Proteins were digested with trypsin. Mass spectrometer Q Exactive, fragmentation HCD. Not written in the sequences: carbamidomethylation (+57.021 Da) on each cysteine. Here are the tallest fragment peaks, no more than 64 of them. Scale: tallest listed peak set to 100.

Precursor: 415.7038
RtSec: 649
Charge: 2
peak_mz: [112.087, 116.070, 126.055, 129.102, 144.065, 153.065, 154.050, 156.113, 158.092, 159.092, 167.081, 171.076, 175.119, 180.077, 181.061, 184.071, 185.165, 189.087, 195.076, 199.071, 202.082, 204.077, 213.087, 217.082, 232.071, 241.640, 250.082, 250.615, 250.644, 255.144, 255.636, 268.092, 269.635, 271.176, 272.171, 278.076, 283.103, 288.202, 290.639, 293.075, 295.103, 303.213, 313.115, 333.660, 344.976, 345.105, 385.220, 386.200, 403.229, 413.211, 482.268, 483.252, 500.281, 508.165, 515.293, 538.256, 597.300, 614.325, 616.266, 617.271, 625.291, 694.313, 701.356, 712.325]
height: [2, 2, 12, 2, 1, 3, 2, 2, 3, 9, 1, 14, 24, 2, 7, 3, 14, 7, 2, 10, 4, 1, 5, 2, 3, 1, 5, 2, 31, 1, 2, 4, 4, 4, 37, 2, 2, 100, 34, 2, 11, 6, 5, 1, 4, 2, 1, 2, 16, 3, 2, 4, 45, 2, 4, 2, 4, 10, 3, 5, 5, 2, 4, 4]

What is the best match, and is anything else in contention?
ESNPDLR
Conf.: almost certain

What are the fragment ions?
112.087 (immonium R-NH3); 158.092 (y1-NH3); 175.119 (y1); 184.071 (int SN-H2O); 189.087 (a2); 199.071 (b2-H2O); 202.082 (int SN); 213.087 (int PD); 217.082 (b2); 241.640 (y4-H2O^2+); 250.644 (y4^2+); 271.176 (y2-NH3); 288.202 (y2); 313.115 (b3-H2O); 385.220 (y3-H2O); 386.200 (y3-NH3); 403.229 (y3); 482.268 (y4-H2O); 483.252 (y4-NH3); 500.281 (y4); 597.300 (y5-NH3); 614.325 (y5); 701.356 (y6)

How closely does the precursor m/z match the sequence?
Since the calculated m/z is 415.7038, the error works out to +0.1 ppm.

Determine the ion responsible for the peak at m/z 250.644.
The peak at m/z 250.644 is the ion y4^2+, which here means the last 4 residues (PDLR), charge 2+.

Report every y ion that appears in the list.
y1, y2, y3, y4, y5 and y6.

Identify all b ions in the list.
b2.